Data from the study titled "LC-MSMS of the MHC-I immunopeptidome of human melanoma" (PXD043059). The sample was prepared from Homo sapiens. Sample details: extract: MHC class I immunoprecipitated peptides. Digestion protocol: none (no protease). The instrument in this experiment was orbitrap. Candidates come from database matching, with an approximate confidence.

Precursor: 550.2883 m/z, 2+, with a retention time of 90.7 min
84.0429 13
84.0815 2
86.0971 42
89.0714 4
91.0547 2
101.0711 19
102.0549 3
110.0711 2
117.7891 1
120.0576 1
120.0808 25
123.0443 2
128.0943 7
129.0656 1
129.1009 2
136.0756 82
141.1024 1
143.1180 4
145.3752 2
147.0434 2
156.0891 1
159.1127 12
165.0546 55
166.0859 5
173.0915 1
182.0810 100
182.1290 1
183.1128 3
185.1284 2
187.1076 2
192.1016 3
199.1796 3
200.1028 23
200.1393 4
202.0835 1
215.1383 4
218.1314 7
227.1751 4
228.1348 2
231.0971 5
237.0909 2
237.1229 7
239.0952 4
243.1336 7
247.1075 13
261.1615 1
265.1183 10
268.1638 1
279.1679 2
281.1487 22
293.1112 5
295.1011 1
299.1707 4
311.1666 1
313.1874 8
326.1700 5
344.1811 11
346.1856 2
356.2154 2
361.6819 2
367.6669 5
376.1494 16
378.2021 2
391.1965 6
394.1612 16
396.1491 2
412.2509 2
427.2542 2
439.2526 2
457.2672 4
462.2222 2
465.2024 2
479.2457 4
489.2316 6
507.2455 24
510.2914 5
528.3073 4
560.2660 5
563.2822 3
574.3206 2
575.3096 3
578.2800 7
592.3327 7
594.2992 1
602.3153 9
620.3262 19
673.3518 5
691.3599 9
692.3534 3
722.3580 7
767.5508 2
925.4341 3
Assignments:
- 182.0810: y1
- 136.0756: Y immonium
- 86.0971: L/I immonium
- 507.2455: b4
- 200.1028: int AQ
- 281.1487: y2
- 620.3262: b5
- 101.0711: Q immonium
- 394.1612: b3
- 376.1494: b3-18
- 247.1075: b2-18
- 84.0429: E-18 immonium
- 344.1811: int TEL
- 265.1183: b2
- 602.3153: b5-18
- 691.3599: b6
- 313.1874: int LAQ
- 237.1229: a2
- 243.1336: int EL
- 592.3327: a5
- 489.2316: b4-18
- 391.1965: y3-18
- 231.0971: int TE
- 673.3518: b6-18
- 326.1700: int TEL-18
- 299.1707: int AQV
- 479.2457: a4
- 457.2672: int TELL
- 200.1393: int QV-28
- 227.1751: int LL
- 215.1383: int EL-28
- 102.0549: E immonium
- 199.1796: int LL-28
- 185.1284: int LA
- 427.2542: int ELLA
- 356.2154: int ELL
- 228.1348: int QV
Ranked matches:
- YTELLAQVY (99%)
Chemical formula: C52H78N10O16; Calculated mass: 1098.5597 Da; Source protein: DNA repair protein RAD51 homolog 3 (RAD51C, O43502); Protein positions: 216-224; Species: Homo sapiens